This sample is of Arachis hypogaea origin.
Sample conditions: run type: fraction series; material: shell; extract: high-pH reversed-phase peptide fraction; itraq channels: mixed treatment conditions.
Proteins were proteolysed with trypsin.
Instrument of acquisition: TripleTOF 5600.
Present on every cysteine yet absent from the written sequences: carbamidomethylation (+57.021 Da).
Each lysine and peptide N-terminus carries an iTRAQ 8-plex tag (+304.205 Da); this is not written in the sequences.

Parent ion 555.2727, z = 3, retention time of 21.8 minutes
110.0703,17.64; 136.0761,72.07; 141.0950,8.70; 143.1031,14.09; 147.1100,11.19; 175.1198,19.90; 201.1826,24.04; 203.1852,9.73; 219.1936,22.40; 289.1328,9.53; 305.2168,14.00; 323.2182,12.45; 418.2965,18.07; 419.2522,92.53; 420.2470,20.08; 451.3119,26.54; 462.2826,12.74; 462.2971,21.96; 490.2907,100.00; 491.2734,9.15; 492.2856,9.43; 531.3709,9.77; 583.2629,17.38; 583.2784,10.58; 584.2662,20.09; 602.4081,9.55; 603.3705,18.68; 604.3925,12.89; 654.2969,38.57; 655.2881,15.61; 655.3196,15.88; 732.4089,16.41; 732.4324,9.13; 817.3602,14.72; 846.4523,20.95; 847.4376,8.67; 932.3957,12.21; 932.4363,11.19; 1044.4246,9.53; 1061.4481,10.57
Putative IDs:
1) NALEN[+0.9840]YAYNMR: 85%
2) NALENYAYNMR at M+1: 15%
The 1 Da shift has two readings: isotope or deamidation.
Precursor error: -1.0 ppm | Bond coverage: 8 of 10 | Precursor neutral mass: 1662.796 Da | Residues whose order the peaks leave open: Y8-M10
Peak labels (first sequence): 175.1198 y1+, 583.2629 y4+, 654.2969 y5+, 817.3602 y6+, 932.3957 y7+, 1061.4481 y8+, 419.2522 b1+, 490.2907 b2+, 603.3705 b3+, 732.4089 b4+, 847.4376 b5+, 289.1328 y2-NH3+, 462.2971 a2+, 136.0761 imm(Y)